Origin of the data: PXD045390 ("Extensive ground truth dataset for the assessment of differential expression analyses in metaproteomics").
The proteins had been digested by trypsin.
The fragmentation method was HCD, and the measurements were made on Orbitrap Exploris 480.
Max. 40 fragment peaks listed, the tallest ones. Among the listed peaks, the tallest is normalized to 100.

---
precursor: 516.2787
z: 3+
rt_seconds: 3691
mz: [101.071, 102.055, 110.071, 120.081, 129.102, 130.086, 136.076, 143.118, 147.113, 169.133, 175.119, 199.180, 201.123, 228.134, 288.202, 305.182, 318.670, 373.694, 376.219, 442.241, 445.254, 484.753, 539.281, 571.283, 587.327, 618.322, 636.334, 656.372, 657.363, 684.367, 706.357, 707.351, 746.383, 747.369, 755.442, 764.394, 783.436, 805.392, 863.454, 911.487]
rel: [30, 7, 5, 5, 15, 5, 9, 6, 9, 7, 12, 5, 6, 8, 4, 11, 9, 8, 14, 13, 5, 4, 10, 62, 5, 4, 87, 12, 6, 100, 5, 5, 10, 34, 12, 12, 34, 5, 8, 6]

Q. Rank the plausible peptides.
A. RAVDELVQPYAGTK
Confidence in the match: near certain, 99%

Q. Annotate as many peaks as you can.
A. y1 +K (147.113), y3 +GT (305.182), y4 +A (376.219), y5 +Y (539.281), y6 +P (636.334), y6²⁺ (318.670), y7 +Q (764.394), y8 +V (863.454), b4 (442.241), b5 +E (571.283), b6 +L (684.367), b7 +V (783.436), b8 +Q (911.487), y1-H2O (129.102), y1-NH3 (130.086), y6-H2O (618.322), y7-H2O (746.383), y7-NH3 (747.369), y7-H2O²⁺ (373.694), a6 (656.372), a7 (755.442), VQ internal (228.134), immonium Q (101.071), immonium E (102.055), immonium Y (136.076)

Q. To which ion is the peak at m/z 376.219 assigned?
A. The peak at m/z 376.219 is the ion y4, which here means the last 4 residues (AGTK), charge 1+.